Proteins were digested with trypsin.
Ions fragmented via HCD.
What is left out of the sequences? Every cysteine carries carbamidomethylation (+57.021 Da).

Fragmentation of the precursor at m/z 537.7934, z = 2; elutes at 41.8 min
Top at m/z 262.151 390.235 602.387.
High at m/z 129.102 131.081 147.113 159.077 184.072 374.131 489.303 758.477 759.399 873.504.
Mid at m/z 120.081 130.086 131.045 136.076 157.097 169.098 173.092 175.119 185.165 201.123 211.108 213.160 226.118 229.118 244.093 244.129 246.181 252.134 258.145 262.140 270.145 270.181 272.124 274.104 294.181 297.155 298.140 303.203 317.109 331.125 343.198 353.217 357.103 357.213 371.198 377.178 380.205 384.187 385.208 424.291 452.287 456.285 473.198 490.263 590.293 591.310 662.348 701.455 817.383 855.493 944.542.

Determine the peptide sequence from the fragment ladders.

The precursor, m/z 537.7934 with charge state 2+, has neutral mass 1073.572 Da.

For the y series, read from the C-terminus and start from water plus a proton (19.018):
y1 147.113: +128.095 = K
y2 246.181: +99.068 = V
y3 303.203: +57.022 = G
y4 390.235: +87.032 = S
y5 489.303: +99.068 = V
y6 602.387: +113.084 = L/I
y7 701.455: +99.068 = V
y8 758.477: +57.022 = G
y9 873.504: +115.027 = D
y10 944.542: +71.038 = A
From the last y ion to the whole peptide (MH+): 130.04 = S with the terminal +43.01

b series, N-terminal end first, starting from the mass of a proton (1.007):
b1 131.045: +130.038 = S with the terminal +43.01
b? 317.109: +186.064 = maybe W, or A + D, or E + G; order not shown
b? 374.131: +57.022 = G
b? 473.198: +99.067 = V

Matched to [Carbamyl]-SADGVIVSGVK, 1073.572 Da calc. The mass differences alone cannot distinguish L from I.

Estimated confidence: very high, 99%
What each peak is: y6 = 602.387, y4 = 390.235, y9 = 873.504, y8 = 758.477, y5 = 489.303, y1-H2O = 129.102, y1 = 147.113, b4 = 374.131, b2-H2O = 184.072, y3 = 303.203, y10 = 944.542, int(DGV) = 272.124, b1 = 131.045, y1-NH3 = 130.086, int(VSG) = 244.129, int(IVSG) = 357.213, y7 = 701.455, int(ADG) = 244.093, b3 = 317.109, b5 = 473.198, int(VSG-H2O) = 226.118, int(DGVI) = 385.208, int(VI-CO) = 185.165, int(VI) = 213.160, int(GV) = 157.097, int(GVI) = 270.181, y9-H2O = 855.493, int(VSGV) = 343.198, y2 = 246.181